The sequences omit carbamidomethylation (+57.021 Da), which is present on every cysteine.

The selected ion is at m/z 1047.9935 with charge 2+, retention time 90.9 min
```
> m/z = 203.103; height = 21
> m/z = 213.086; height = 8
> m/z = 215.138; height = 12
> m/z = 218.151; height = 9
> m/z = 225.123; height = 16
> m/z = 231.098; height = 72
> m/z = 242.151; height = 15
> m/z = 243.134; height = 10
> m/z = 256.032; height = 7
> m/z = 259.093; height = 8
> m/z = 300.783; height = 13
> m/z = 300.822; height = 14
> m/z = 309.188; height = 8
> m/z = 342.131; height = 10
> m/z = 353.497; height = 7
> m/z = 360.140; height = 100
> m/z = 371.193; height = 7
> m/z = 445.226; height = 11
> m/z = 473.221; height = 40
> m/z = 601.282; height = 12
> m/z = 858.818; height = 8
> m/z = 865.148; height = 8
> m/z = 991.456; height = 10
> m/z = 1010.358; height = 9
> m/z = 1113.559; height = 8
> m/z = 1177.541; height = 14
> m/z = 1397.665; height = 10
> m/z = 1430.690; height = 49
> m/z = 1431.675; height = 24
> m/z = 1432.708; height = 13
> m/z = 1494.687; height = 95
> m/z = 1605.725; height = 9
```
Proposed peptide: TEELQPGYSVSNYM[Oxidation]YVAK 90%
Calculated mass: 2093.9616 Da
Intensity explained: 83%
Cleavages seen: 8 of 17
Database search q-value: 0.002
Residues the ladder does not order: T1-E2, G7-Y8, S9-V10, S11-V16, A17-K18
Annotation: 218.151 is y2 | 991.456 is y8 | 1177.541 is y10 | 1397.665 is y12 | 1494.687 is y13 | 231.098 is b2 | 360.140 is b3 | 473.221 is b4 | 601.282 is b5 | 1113.559 is y10-CH4SO | 1430.690 is y13-CH4SO | 1605.725 is y14-NH3 | 213.086 is b2-H2O | 342.131 is b3-H2O | 203.103 is a2 | 445.226 is a4 | 215.138 is EL-CO internal | 225.123 is EL-H2O internal | 242.151 is LQ internal | 243.134 is EL internal | 259.093 is EE internal | 371.193 is ELQ internal

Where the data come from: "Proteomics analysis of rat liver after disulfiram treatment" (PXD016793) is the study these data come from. The specimen is from Rattus norvegicus. The sample: strain: Sprague-Dawley; material: liver; treatment: none (standard diet alone); dose: 0 mg/kg body weight; medium: standard diet; time: 12 weeks. For digestion, trypsin was used. Instrument: Q Exactive (fragmentation by HCD).